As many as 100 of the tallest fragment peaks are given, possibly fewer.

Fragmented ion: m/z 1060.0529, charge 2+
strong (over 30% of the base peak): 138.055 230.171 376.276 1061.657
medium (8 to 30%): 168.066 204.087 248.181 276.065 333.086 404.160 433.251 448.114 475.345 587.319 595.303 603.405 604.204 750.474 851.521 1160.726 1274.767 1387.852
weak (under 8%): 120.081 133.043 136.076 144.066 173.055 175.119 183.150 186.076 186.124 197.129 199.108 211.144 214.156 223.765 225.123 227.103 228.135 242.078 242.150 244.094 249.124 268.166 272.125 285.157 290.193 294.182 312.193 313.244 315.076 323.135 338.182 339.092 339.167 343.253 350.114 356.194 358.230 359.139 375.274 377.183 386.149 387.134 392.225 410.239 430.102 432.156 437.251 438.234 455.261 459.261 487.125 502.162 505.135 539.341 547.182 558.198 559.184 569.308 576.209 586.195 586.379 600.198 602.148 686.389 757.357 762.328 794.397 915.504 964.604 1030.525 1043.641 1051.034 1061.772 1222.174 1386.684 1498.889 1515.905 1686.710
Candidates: {"GDC[+57.0215]DGVQINVPITFQVK[+229.1629]": "99%"}
PTMs: carbamidomethylation on C3 and a TMT 6/10/11-plex tag on K17
Formula: C90[13C]4H152N23[15N]O29S
Calculated mass: 2118.0982 Da
Error: -3.3 ppm
Explained intensity: 68%
Backbone bonds with an ion: 15 of 16
Protein's organism: Homo sapiens
Precursor neutral mass: 2118.091 Da
Ion assignments:
ion	m/z
y7	1061.657
y1	376.276
cleaved tag	230.171
y2	475.345
y5	851.521
y4	750.474
y3	603.405
b3	333.086
internal-DC[+57.0215]	276.065
y8	1160.726
y9	1274.767
internal-PITFQ	587.319
b6	604.204
b4	448.114
y10	1387.852
internal-PIT	312.193
b6-H2O	586.195
y6	964.604
y3-NH3	586.379
internal-PI-CO	183.150
b5	505.135
internal-VP	197.129
a6	576.209
imm C(cam)	133.043
internal-GVQ	285.157
internal-VQ	228.135
internal-PITFQV	686.389
internal-C[+57.0215]DGV	432.156
y11	1515.905
b5-H2O	487.125
internal-PITF	459.261
internal-DGV	272.125
imm F	120.081
y7-H2O	1043.641
internal-QIN	356.194
internal-PI	211.144
y11-NH3	1498.889
internal-TF	249.124
internal-QI	242.150
internal-QI-CO	214.156
b4-H2O	430.102
internal-TFQ	377.183
internal-PIT-H2O	294.182
b2	173.055
b3-H2O	315.076
internal-VQIN	455.261

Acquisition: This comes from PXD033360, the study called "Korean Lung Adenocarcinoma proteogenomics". Sample species: Homo sapiens. Sample details: material: lung tissue; clinical group: never-smoker lung adenocarcinoma without EGFR or ALK alteration; extract: tryptic peptides, high-pH reversed-phase fraction, global proteome; fraction: 17. Digest: trypsin. Spectra were acquired by HCD fragmentation; the instrument was Q Exactive.